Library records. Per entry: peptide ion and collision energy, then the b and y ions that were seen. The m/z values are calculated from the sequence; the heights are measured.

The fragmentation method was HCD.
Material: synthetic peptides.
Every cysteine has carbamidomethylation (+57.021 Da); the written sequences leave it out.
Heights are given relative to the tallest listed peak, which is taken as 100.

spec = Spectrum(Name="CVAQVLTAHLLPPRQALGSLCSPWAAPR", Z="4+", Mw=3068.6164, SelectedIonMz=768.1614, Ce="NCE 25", peaks=[(1256.684, 2, "y(23)++"), (1206.666, 4, "b(11)"), (1187.130, 6, "b(22)++"), (1149.618, 4, "y(21)++"), (1143.614, 2, "b(21)++"), (1114.099, 7, "y(20)++"), (1093.582, 2, "b(10)"), (1063.599, 7, "b(20)++"), (1045.570, 12, "y(19)++"), (1007.057, 6, "b(19)++"), (989.028, 18, "y(18)++"), (980.498, 3, "b(9)"), (970.536, 6, "y(27)+++"), (944.441, 12, "y(8)"), (937.513, 100, "y(26)+++"), (935.030, 2, "b(17)++"), (933.491, 33, "b(26)+++"), (932.486, 54, "y(17)++"), (913.834, 14, "y(25)+++"), (883.960, 6, "y(16)++"), (878.488, 3, "b(16)++"), (871.148, 14, "y(24)+++"), (843.439, 1, "b(8)"), (838.125, 12, "y(23)+++"), (800.430, 4, "y(22)+++"), (784.410, 14, "y(7)"), (762.745, 6, "b(21)+++"), (743.069, 5, "y(20)+++"), (697.382, 30, "y(19)+++"), (697.378, 30, "y(6)"), (671.707, 2, "b(19)+++"), (671.354, 3, "b(6)"), (603.837, 3, "b(11)++"), (600.325, 6, "y(5)"), (589.642, 2, "y(16)+++"), (558.270, 5, "b(5)"), (547.295, 11, "b(10)++"), (490.753, 9, "b(9)++"), (472.724, 2, "y(8)++"), (459.202, 6, "b(4)"), (414.246, 10, "y(4)"), (392.709, 5, "y(7)++"), (349.193, 22, "y(6)++"), (343.209, 5, "y(3)"), (331.143, 14, "b(3)"), (272.172, 4, "y(2)"), (260.106, 42, "b(2)"), (175.119, 3, "y(1)")])

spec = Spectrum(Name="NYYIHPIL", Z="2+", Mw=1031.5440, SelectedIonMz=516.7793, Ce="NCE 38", peaks=[(918.508, 3, "y(7)"), (755.445, 16, "y(6)"), (592.382, 13, "y(5)"), (479.298, 31, "y(4)"), (441.177, 20, "b(3)"), (342.239, 100, "y(3)"), (278.114, 18, "b(2)"), (245.186, 18, "y(2)"), (132.102, 33, "y(1)")])

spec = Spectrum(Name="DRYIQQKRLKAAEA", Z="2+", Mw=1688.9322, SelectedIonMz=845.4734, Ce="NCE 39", peaks=[(1418.811, 9, "y(12)"), (1255.748, 10, "y(11)"), (1201.680, 7, "b(9)"), (1142.664, 22, "y(10)"), (1014.605, 11, "y(9)"), (932.495, 14, "b(7)"), (886.547, 13, "y(8)"), (804.400, 15, "b(6)"), (800.950, 26, "b(13)++"), (787.960, 100, "y(13)++"), (758.452, 11, "y(7)"), (736.428, 9, "b(12)++"), (709.909, 5, "y(12)++"), (700.910, 4, "b(11)++"), (676.341, 10, "b(5)"), (665.391, 15, "b(10)++"), (602.351, 4, "y(6)"), (601.344, 6, "b(9)++"), (548.283, 12, "b(4)"), (544.802, 13, "b(8)++"), (489.267, 11, "y(5)"), (435.199, 10, "b(3)"), (290.135, 3, "y(3)"), (272.135, 33, "b(2)"), (219.098, 4, "y(2)")])

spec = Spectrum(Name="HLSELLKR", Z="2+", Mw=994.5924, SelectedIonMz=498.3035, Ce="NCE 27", peaks=[(858.541, 32, "y(7)"), (821.488, 3, "b(7)"), (745.457, 100, "y(6)"), (693.393, 3, "b(6)"), (658.425, 4, "y(5)"), (580.309, 2, "b(5)"), (529.382, 3, "y(4)"), (467.225, 2, "b(4)"), (429.774, 3, "y(7)++"), (338.182, 2, "b(3)"), (251.150, 65, "b(2)"), (175.119, 24, "y(1)")])

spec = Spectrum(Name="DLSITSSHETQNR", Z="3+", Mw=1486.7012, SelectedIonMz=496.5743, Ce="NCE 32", peaks=[(1059.481, 24, "y(9)"), (958.434, 19, "y(8)"), (871.402, 14, "y(7)"), (784.370, 17, "y(6)"), (647.311, 29, "y(5)"), (630.302, 100, "y(11)++"), (586.786, 21, "y(10)++"), (530.244, 84, "y(9)++"), (518.268, 21, "y(4)"), (479.720, 23, "y(8)++"), (436.204, 18, "y(7)++"), (417.220, 5, "y(3)"), (392.688, 21, "y(6)++"), (316.150, 9, "b(3)"), (289.162, 3, "y(2)"), (229.118, 27, "b(2)"), (175.119, 8, "y(1)")])